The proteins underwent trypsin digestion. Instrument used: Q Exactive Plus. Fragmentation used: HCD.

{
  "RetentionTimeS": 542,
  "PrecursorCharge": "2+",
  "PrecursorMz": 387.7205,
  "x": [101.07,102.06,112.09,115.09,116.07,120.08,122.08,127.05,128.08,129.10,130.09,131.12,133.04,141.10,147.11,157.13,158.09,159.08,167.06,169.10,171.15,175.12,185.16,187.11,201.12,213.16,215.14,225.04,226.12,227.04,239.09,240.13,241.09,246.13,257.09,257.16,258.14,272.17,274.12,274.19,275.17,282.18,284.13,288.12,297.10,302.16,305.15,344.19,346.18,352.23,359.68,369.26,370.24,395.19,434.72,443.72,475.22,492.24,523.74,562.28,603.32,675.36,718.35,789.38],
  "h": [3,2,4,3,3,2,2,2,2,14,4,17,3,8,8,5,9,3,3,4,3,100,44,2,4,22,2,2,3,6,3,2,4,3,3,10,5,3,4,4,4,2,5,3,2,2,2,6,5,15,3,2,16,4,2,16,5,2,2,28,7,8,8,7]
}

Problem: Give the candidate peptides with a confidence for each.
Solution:
* VLSAEQK, 0.95

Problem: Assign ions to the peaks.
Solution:
101.07: immonium Q
102.06: immonium E
129.10: y1-H2O+
130.09: y1-NH3+
147.11: y1+
185.16: a2+
213.16: b2+
257.16: y2-H2O+
258.14: y2-NH3+
275.17: y2+
282.18: b3-H2O+
288.12: internal-SAE
562.28: y5+
675.36: y6+

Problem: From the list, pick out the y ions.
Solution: y1, y2, y5 and y6.

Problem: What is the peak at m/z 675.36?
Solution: That's y6+ at m/z 675.36, in other words the last 6 residues (LSAEQK), charge 1+.

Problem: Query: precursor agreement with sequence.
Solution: Against the calculated m/z of 387.7214, the error is -2.4 ppm.